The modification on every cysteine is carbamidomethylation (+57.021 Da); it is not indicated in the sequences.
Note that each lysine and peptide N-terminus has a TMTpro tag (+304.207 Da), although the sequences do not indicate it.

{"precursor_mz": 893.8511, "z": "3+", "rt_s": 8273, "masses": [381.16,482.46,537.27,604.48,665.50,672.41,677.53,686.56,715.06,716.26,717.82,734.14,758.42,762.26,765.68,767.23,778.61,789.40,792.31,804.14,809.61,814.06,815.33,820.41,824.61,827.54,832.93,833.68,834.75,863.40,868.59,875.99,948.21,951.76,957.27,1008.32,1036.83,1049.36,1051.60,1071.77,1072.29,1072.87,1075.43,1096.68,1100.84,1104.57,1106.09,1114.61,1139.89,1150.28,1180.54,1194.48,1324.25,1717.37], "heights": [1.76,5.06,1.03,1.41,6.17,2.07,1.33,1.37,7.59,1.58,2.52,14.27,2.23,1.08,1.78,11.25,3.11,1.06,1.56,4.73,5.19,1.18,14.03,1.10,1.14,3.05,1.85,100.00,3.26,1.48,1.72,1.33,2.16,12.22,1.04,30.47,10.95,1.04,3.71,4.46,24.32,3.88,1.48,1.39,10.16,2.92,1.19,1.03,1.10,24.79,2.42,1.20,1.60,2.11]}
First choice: LLKPPGSDVLCILGAGVQAY (prob. 0.99)
Modifications: only the fixed ones | Molecular formula: C110[13C]14H205N25[15N]4O33S | Matched intensity: 69% | Cleavages seen: 9 of 19 | Protein: Ketimine reductase mu-crystallin (Crym, O54983) | Neutral mass: 2678.531 Da | Termini: one end was not made by the enzyme
What each peak is: 833.68 (b19 3+); 1008.32 (b13 2+); 1150.28 (b17 2+); 1072.29 (b15 2+); 815.33 (b10 2+); 951.76 (b12 2+); 1036.83 (b14 2+); 1100.84 (b16 2+); 665.50 (y7); 482.46 (b3 2+); 1051.60 (y10); 778.61 (y8)

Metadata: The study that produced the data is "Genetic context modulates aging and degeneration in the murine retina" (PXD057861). Species of origin: Mus musculus. The enzyme used for digestion was trypsin. These are CID spectra acquired on Orbitrap Eclipse. MS2 resolution: low (0.5 m/z tolerance).